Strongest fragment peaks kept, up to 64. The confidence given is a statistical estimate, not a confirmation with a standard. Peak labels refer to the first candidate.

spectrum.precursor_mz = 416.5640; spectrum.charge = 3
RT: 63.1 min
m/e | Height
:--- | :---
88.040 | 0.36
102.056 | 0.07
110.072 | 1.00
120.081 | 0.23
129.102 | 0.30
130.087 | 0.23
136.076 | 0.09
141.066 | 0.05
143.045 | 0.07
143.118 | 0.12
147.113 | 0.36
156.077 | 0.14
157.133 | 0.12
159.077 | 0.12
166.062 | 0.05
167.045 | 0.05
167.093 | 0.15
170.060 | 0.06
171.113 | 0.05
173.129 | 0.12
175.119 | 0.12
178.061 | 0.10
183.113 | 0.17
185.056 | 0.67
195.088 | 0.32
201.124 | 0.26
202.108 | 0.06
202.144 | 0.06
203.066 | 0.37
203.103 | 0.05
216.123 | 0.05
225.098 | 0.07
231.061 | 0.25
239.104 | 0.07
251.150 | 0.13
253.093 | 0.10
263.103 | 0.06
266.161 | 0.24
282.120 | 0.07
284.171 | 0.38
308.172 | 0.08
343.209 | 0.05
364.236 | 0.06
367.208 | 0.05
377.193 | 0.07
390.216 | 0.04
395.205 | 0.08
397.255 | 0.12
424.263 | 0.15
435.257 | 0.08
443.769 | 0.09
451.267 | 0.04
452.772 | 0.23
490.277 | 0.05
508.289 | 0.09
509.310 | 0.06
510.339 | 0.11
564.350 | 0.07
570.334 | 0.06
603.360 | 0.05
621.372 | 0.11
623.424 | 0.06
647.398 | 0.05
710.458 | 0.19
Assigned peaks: 110.072 (H immonium), 284.171 (y2+), 203.066 (a2+), 147.113 (y1+), 88.040 (a1+), 195.088 (internal GH), 129.102 (y1-H2O+), 201.124 (internal SI), 231.061 (b2+), 266.161 (y2-H2O+), 130.087 (y1-NH3+), 452.772 (y8++), 710.458 (y6+), 183.113 (internal SI-H2O), 167.093 (internal GH-CO), 424.263 (y7++), 251.150 (internal IH), 143.118 (internal LG-CO), 173.129 (internal SI-CO), 397.255 (y3+), 510.339 (y4+), 443.769 (y8-H2O++), 395.205 (internal LGHS), 308.172 (internal LGH), 225.098 (internal HS), 282.120 (internal GHS), 364.236 (internal LIH), 623.424 (y5+), 509.310 (y9++), 171.113 (internal LG), 451.267 (internal HSIL)
ID: DDLGHSILIHK (0.99)
Mods: none; Theoretical neutral mass: 1246.6670 Da; Precursor mass error: +2.5 ppm; Matched intensity: 66%; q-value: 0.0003; Source protein: Transmembrane protein 70 homolog, mitochondrial (CELE_F32D8.5, Q9U3H0); Position in protein: 46-56; Organism: Caenorhabditis elegans; Measured neutral mass: 1246.670 Da; Order taken from the database: none

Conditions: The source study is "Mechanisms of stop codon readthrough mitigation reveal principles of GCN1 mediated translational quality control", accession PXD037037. The study covers Caenorhabditis elegans and Homo sapiens. Peptides were generated by digestion with trypsin. Instrument: Q Exactive HF, HCD.